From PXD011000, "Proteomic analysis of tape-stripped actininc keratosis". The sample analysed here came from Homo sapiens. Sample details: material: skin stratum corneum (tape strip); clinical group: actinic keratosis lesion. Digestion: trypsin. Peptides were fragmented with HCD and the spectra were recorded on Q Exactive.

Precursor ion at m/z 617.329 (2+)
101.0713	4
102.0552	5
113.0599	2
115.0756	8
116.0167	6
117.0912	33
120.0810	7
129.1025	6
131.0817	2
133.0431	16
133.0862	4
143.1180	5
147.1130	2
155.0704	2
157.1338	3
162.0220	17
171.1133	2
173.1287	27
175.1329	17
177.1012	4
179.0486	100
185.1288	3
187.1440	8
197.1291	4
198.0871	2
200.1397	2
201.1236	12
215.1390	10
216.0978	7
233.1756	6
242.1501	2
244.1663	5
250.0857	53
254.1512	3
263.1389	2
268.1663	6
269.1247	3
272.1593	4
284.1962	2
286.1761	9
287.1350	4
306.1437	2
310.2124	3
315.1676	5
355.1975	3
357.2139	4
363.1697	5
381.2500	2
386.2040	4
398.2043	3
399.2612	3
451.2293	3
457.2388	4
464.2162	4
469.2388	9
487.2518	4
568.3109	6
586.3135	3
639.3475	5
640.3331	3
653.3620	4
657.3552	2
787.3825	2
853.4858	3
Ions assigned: C(cam) immonium at 133.0431, internal AV-CO at 143.1180, internal AI-CO at 157.1338, internal AV at 171.1133, a2 at 173.1287, y1 at 179.0486, internal AI at 185.1288, internal IT-CO at 187.1440, internal IT-H2O at 197.1291, internal NT-H2O at 198.0871, b2 at 201.1236, internal IT at 215.1390, internal NT at 216.0978, internal AVA at 242.1501, y2 at 250.0857, internal TAV-H2O at 254.1512, internal AIT-H2O at 268.1663, internal NTA-H2O at 269.1247, internal TAV at 272.1593, internal VAI at 284.1962, internal AIT at 286.1761, internal NTA at 287.1350, b3 at 315.1676, y3 at 363.1697, internal VNTA at 386.2040, b4-H2O at 398.2043, internal AITL at 399.2612, y4 at 464.2162, b5-H2O at 469.2388, b5 at 487.2518, b6-H2O at 568.3109, b7-H2O at 639.3475, b7-NH3 at 640.3331, b7 at 657.3552, b9-H2O at 853.4858
ID: TVNTAVAITLAC[Carbamidomethyl] [99%]
Mods: carbamidomethylation on C12 | Theoretical neutral mass: 1232.6435 Da | Cleavages seen: 8 of 11 | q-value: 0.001 | Precursor neutral mass: 1232.643 Da | Peptide ends: one end was not made by the enzyme | Order not fixed by the main ion series: T1-V2, T4-A5, V6-A7